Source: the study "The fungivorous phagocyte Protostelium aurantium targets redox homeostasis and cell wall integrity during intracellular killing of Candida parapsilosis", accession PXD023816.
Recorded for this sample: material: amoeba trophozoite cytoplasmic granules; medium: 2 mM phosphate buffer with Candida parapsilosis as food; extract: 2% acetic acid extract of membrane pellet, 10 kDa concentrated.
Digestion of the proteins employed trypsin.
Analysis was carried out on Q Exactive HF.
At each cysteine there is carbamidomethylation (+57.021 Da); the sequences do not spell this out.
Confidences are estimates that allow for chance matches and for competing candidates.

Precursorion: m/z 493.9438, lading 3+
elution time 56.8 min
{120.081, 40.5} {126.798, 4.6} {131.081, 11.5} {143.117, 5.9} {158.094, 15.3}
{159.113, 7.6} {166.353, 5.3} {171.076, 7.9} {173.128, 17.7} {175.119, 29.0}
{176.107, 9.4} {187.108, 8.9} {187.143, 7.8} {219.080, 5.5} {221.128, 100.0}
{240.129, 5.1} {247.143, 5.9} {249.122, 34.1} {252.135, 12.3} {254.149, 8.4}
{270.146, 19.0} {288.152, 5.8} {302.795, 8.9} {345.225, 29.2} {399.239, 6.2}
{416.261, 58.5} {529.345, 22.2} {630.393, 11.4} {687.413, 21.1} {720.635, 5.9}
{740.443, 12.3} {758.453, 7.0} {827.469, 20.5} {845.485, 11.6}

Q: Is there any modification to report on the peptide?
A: No reportable modification.

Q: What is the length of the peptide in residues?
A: Length: 15 residues.

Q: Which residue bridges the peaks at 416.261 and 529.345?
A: Gap of 113.084 observed, consistent with residue mass 113.084 for leucine or isoleucine (L/I).

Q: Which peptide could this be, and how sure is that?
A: TFVSTVSAGTLAGLR (99%)

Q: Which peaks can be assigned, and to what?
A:
mz,ion
221.128,a2
416.261,y4
120.081,imm. F
249.122,b2
345.225,y3
175.119,y1
529.345,y5
687.413,y7
827.469,y9-H2O
158.094,y1-NH3
740.443,y8-H2O
845.485,y9
630.393,y6
187.108,internal VS
159.113,internal VS-CO
758.453,y8
399.239,y4-NH3
247.143,internal FV

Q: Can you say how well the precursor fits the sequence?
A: With a calculated m/z of 493.9437, the error comes to +0.2 ppm.

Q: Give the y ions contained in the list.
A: y1, y3, y4, y5, y6, y7, y8 and y9.

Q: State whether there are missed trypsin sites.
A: There are none.